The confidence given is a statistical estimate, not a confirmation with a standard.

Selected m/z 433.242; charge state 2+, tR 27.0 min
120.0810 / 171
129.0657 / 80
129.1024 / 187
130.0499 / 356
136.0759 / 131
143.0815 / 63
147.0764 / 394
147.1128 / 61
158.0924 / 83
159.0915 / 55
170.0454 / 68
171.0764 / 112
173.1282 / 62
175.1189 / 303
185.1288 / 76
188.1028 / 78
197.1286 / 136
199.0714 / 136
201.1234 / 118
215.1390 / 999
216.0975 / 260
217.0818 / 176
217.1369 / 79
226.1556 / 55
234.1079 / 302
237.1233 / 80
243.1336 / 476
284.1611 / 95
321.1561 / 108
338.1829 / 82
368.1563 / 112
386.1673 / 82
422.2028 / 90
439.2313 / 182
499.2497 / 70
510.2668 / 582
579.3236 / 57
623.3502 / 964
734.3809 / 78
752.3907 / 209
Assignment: LEIATYR (0.75); else IEIATYR (0.20)
These differ only by I and L, which have the same mass.
Observed mass: 864.469 Da
Assignments for the leading candidate: {"y1": 175.1189, "y2": 338.1829, "y3": 439.2313, "y4": 510.2668, "y5": 623.3502, "y6": 752.3907, "b2": 243.1336, "y1-NH3": 158.0924, "y2-NH3": 321.1561, "y3-NH3": 422.2028, "y6-H2O": 734.3809, "a2": 215.1390, "internal IA": 185.1288, "imm. Y": 136.0759}

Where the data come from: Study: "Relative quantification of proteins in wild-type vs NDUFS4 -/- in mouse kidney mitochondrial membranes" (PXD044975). Taxonomy: Mus musculus. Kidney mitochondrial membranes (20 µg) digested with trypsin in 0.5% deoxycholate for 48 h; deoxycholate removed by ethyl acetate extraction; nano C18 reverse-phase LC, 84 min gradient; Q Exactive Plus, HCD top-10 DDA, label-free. Recorded for this sample: material: kidney mitochondrial membranes; genotype: Ndufs4 knockout (-/-); health: Leigh syndrome model; time: age 4-5 weeks. Proteins were proteolysed with trypsin. The fragments were produced by HCD.